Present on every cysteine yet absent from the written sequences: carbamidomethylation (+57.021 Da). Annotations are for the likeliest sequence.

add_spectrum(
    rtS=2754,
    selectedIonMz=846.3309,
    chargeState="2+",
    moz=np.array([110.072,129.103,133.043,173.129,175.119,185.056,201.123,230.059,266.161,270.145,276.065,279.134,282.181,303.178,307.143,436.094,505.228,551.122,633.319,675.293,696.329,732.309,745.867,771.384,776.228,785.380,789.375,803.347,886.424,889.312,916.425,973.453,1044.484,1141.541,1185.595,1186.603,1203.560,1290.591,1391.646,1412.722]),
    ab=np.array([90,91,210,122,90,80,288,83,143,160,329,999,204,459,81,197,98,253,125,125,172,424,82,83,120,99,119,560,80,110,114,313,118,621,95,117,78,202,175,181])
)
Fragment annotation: {"a1": 133.043, "y1": 175.119, "b2": 276.065, "y3": 303.178, "b3": 436.094, "b4": 551.122, "y6": 675.293, "y7": 732.309, "b7": 776.228, "y8": 803.347, "b8": 889.312, "y9": 916.425, "y10": 973.453, "y11": 1044.484, "y12": 1141.541}
Top candidate: CDCDPAGIAGPCDAGR (prob. 99%)
Molecular formula: C64H102N22O26S3
Calculated monoisotopic mass: 1690.6498 Da
Precursor mass error: -1.5 ppm
Intensity explained: 50%
Cleavages seen: 11 of 15
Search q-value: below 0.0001
Protein's organism: Homo sapiens
Order taken from the database: C1-D2, P11-D13, A14-G15

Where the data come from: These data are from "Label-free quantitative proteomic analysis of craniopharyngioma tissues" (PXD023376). Sample organism: Homo sapiens. The sample: material: tumor tissue; clinical group: adamantinomatous craniopharyngioma. The proteins had been digested by trypsin. Spectra were acquired by HCD fragmentation; the instrument was Q Exactive Plus.